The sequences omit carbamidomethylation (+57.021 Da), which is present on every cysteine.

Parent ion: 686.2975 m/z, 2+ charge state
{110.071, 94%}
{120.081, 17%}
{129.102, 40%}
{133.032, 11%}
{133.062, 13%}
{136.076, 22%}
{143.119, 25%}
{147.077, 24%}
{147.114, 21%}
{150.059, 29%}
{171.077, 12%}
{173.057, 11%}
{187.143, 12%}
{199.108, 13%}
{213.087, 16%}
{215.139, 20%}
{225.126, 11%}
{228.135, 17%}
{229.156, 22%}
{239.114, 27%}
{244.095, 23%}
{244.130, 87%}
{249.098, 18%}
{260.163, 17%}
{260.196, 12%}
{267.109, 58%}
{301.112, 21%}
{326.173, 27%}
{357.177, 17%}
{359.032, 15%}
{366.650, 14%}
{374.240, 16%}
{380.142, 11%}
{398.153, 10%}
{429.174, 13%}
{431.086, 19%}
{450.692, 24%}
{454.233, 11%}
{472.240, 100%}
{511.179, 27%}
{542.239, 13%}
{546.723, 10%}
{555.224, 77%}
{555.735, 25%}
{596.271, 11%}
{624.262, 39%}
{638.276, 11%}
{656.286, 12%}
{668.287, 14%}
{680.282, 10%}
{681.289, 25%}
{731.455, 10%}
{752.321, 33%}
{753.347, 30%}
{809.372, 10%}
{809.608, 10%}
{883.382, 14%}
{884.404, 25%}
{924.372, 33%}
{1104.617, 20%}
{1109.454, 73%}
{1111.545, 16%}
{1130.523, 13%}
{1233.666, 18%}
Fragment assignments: 110.07: Imm-H; 555.22: b11++; 1109.45: b11+; 267.11: b2+; 624.26: b5+; 752.32: b7+; 924.37: b9+; 150.06: y1+; 511.18: b4+; 239.11: a2+; 681.29: b6+; 244.10: internal-AGD; 301.11: internal-GDQ; 249.10: b2-H2O+; 357.18: internal-DIGA; 596.27: a5+; 546.72: b11-NH3++
ID: HEEDIGAGDQGLM [0.99]
Modifications: none | Monoisotopic mass: 1370.5772 Da | Precursor error: +2.3 ppm | Share of listed intensity explained: 40% | Backbone bonds with an ion: 8 of 12 | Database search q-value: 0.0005 | Neutral mass: 1370.580 Da | Termini: one end was not made by the enzyme

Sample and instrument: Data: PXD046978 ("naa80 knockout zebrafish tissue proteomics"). The sample under study is from Danio rerio. Conditions of this sample: material: gut; genotype: wild type. Proteins were proteolysed with trypsin. Note that the data were acquired on Orbitrap Exploris 480 with HCD fragmentation.